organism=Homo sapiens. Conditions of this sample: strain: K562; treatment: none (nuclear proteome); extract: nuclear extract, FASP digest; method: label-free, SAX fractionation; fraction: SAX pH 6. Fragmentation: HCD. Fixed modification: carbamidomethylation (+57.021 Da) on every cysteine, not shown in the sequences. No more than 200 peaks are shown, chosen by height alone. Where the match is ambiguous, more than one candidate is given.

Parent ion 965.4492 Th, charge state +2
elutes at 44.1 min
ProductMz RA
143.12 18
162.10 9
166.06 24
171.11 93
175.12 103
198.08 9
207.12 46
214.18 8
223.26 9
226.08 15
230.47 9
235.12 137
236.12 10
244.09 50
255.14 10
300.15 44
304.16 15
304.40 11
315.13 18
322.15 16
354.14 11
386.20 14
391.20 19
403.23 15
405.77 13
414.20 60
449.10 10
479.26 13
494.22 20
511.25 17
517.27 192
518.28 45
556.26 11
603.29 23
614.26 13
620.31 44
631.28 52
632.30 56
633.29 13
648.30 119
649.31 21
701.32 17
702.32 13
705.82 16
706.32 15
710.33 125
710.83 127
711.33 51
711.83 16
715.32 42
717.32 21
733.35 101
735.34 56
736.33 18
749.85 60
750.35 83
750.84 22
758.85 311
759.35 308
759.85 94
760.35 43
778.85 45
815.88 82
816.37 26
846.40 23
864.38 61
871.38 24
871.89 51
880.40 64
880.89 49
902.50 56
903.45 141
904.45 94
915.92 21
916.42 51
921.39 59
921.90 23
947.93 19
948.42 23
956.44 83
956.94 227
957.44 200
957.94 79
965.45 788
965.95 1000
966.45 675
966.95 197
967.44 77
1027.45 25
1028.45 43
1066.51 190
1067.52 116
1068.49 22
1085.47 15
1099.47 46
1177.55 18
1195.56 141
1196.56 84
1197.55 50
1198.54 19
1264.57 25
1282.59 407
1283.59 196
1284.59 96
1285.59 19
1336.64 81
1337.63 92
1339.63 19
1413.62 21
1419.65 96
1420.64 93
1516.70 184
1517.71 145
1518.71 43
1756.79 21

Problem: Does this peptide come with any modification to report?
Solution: Nope.

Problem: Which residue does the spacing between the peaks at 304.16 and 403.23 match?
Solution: Here the gap is 99.07, a match for valine (V) with its residue mass of 99.07.

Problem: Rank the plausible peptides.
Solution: VAENPHSEYGLTDNVER
How sure: 99%

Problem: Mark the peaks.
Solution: a(2) = 143.12, b(2) = 171.11, y(1) = 175.12, internal PH-CO = 207.12, internal EN-H2O = 226.08, internal PH = 235.12, internal PH 13C = 236.12, internal EN = 244.09, b(3) = 300.15, y(2) = 304.16, internal AEN = 315.13, internal PHS = 322.15, internal HSE = 354.14, y(3)-NH3 = 386.20, y(3) = 403.23, b(4) = 414.20, b(5)-NH3 = 494.22, b(5) = 511.25, y(4) = 517.27, y(4) 13C = 518.28, internal PHSEY = 614.26, a(6) = 620.31, b(6)-NH3 = 631.28, y(5) = 632.30, y(11)-NH3 2+ = 633.29, b(6) = 648.30, b(6) 13C = 649.31, y(12)-H2O 2+ = 701.32, y(12) 2+ = 710.33, y(12) 2+ 13C = 710.83, y(12) 2+ 13C2 = 711.33, y(12) 2+ 13C3 = 711.83, b(7)-H2O = 717.32, y(6) = 733.35, b(7) = 735.34, y(13)-H2O 2+ = 749.85, y(13)-NH3 2+ = 750.35, y(13) 2+ = 758.85, y(13) 2+ 13C = 759.35, y(13) 2+ 13C2 = 759.85, y(13) 2+ 13C3 = 760.35, y(14) 2+ = 815.88, y(14) 2+ 13C = 816.37, b(8) = 864.38, y(15)-H2O 2+ = 871.38, y(15)-NH3 2+ = 871.89, y(15) 2+ = 880.40, y(8) = 903.45, y(8) 13C = 904.45, y(16) 2+ = 915.92, precursor-H2O 2+ = 956.44, precursor-NH3 2+ = 956.94, precursor-NH3 2+ 13C = 957.44, precursor-NH3 2+ 13C2 = 957.94, precursor 2+ = 965.45, precursor 2+ 13C = 965.95, precursor 2+ 13C2 = 966.45, precursor 2+ 13C3 = 966.95, b(9) = 1027.45, y(9) = 1066.51, y(9) 13C = 1067.52, y(10)-H2O = 1177.55, y(10) = 1195.56, y(10) 13C = 1196.56, y(11)-H2O = 1264.57, y(11) = 1282.59, y(11) 13C = 1283.59, y(11) 13C2 = 1284.59, y(11) 13C3 = 1285.59, b(13) = 1413.62, y(12) = 1419.65, y(13) = 1516.70, y(13) 13C = 1517.71, y(13) 13C2 = 1518.71

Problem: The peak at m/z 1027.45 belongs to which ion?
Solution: The ion b(9) accounts for m/z 1027.45: the first 9 residues (VAENPHSEY), charge 1+.

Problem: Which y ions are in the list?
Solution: y1, y2, y3, y4, y5, y6, y8, y9, y10, y11, y12, y13, y14, y15 and y16.

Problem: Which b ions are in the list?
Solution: b2, b3, b4, b5, b6, b7, b8, b9 and b13.

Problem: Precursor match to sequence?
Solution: The computed m/z is 965.4505; the error is therefore -1.3 ppm.